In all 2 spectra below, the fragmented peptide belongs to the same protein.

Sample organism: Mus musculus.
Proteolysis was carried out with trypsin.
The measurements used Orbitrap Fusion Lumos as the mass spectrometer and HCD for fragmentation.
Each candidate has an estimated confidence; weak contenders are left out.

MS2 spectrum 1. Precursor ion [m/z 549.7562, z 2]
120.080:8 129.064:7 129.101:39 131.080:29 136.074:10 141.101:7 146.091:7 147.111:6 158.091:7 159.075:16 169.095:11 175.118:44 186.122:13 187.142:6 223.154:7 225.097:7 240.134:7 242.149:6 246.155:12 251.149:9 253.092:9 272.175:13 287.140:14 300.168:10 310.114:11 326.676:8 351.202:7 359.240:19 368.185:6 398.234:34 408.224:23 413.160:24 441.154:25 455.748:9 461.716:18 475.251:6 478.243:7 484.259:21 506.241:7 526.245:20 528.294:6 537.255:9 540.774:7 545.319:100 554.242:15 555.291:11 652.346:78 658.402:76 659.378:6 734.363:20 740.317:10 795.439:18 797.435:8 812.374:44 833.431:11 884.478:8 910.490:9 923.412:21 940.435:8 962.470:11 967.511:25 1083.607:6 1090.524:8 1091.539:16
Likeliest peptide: SAQC[+57.0215]PFGGFK
Conf.: 99%
Assigned peaks:
  120.080 F immonium
  129.101 y1-H2O
  131.080 a2
  147.111 y1
  159.075 b2
  326.676 y6++
  351.202 y3
  408.224 y4
  506.241 y9++
  555.291 y5
  652.346 y6
  812.374 y7
  923.412 y8-NH3
  940.435 y8

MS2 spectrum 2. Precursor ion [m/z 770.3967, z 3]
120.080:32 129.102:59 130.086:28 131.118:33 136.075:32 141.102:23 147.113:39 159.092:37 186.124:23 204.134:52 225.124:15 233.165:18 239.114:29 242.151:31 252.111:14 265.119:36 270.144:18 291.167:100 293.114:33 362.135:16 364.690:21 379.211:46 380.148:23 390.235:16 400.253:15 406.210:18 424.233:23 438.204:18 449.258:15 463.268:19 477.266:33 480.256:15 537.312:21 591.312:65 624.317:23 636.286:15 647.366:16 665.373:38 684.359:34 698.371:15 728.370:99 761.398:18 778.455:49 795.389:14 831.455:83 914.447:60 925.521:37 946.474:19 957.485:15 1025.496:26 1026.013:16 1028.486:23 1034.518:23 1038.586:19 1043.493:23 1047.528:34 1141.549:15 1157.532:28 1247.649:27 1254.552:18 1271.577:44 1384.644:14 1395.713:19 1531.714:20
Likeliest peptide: IQHTK[+57.0215]IFINNEWHNSVSGK
Conf.: 90%
Assigned peaks:
  120.080 F immonium
  129.102 y1-H2O
  130.086 y1-NH3
  147.113 y1
  159.092 W immonium
  186.124 y2-H2O
  204.134 y2
  225.124 b2-NH3
  239.114 int(HT)
  242.151 b2
  252.111 int(HN)
  291.167 y3
  364.690 y7++
  379.211 b3
  390.235 y4
  400.253 int(TK[+57.0215]I)
  424.233 int(HTK[+57.0215])
  463.268 b7++
  477.266 y5
  480.256 b4
  537.312 int(HTK[+57.0215]I)
  591.312 y6
  636.286 y11++
  647.366 b5-H2O
  665.373 b5
  698.371 b11++
  728.370 y7
  778.455 b6
  914.447 y8
  925.521 b7
  957.485 y16-NH3++
  1026.013 y17-NH3++
  1034.518 y17++
  1043.493 y9
  1157.532 y10
  1254.552 y11-NH3
  1271.577 y11
  1384.644 y12
  1531.714 y13

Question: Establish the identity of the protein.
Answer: Aldehyde dehydrogenase 1A1 (Aldh1a1, P24549).

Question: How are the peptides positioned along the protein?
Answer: IQHTKIFINNEWHNSVSGK (18-36), SAQCPFGGFK (461-470).

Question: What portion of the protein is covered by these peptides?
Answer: The peptides include 29 of the 501 residues of the protein (6%).